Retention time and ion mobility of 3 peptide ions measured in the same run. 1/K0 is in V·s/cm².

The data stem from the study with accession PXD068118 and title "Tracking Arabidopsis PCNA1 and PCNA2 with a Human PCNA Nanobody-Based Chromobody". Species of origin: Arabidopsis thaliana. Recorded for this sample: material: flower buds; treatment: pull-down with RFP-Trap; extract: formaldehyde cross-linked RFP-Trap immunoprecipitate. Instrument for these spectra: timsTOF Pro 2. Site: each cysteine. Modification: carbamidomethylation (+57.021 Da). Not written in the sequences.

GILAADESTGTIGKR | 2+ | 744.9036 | 24.4 min | 1.047
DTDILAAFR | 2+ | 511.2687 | 60.4 min | 0.839
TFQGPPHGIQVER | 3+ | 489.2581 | 24.9 min | 0.766